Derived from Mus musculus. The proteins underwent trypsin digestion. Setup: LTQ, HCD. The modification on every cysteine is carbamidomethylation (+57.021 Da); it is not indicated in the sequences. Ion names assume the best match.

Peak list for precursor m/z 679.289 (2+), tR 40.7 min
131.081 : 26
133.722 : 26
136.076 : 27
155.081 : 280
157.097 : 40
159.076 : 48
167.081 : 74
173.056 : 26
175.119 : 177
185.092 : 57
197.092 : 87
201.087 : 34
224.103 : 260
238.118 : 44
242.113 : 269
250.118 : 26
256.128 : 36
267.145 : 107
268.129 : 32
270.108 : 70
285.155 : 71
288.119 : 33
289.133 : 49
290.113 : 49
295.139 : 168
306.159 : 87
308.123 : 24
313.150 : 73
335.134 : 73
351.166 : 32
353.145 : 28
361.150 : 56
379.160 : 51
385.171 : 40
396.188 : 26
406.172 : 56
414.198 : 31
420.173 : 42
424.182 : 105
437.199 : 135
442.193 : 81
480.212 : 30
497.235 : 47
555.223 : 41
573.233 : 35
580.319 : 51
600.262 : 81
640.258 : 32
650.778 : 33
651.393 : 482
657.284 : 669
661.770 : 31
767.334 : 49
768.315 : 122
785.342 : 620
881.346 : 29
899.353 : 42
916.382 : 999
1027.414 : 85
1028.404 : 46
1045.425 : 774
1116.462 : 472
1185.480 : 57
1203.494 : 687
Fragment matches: internal-SA-CO = 131.08; Y immonium = 136.08; b2 = 155.08; internal-PS-CO = 157.10; internal-SA = 159.08; internal-PS-H2O = 167.08; y1 = 175.12; internal-PS = 185.09; internal-AE = 201.09; b3-H2O = 224.10; internal-PSA-H2O = 238.12; b3 = 242.11; internal-PSA = 256.13; internal-SAE-H2O = 270.11; a4 = 285.16; internal-SAE = 288.12; y2-NH3 = 289.13; b4-H2O = 295.14; y2 = 306.16; b4 = 313.15; internal-PSAE = 385.17; a5 = 414.20; y3-NH3 = 420.17; b5-H2O = 424.18; y3 = 437.20; b5 = 442.19; b6-H2O = 555.22; b6 = 573.23; y4 = 600.26; y5-NH3 = 640.26; y11++ = 650.78; y5 = 657.28; y6-NH3 = 768.32; y6 = 785.34; y7-NH3 = 899.35; y7 = 916.38; y8-H2O = 1027.41; y8-NH3 = 1028.40; y8 = 1045.43; y9 = 1116.46; y10-H2O = 1185.48; y10 = 1203.49
Potential peptides:
1. GPSAEMQGYMMR (prob. 0.99)
Formula: C55H88N16O18S3
Matched intensity: 83%
Protein match: Ras/Rap GTPase-activating protein SynGAP (Syngap1, F6SEU4)
Protein positions: 750-761
Residues whose order the peaks leave open: none